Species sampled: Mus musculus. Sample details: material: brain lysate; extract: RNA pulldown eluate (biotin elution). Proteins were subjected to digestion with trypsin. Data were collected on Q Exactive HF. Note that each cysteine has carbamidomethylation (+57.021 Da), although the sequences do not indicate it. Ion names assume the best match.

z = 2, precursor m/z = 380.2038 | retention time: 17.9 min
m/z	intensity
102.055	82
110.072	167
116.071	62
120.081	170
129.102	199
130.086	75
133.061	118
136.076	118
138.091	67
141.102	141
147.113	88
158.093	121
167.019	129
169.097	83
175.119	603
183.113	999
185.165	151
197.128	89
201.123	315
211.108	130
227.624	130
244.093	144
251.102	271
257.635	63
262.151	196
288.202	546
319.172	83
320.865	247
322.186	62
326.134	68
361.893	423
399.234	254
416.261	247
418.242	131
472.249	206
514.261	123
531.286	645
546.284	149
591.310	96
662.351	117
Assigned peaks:
y1+ +R: 175.12
y4+ +PEA: 472.25
b2+ +TV: 201.12
b5+ +SPE: 514.26
y1-NH3+: 158.09
y4-H2O++: 227.62
b2-H2O+: 183.11
imm(E): 102.06
First choice: TVSPEAR
Estimated confidence: 95%
Could also be: n/a
Mods: none | Theoretical neutral mass: 758.3923 Da | Precursor mass error: +1.0 ppm | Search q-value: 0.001 | Protein's organism: Mus musculus | Observed mass: 758.393 Da | Residues whose order the peaks leave open: T1-V2, P4-E5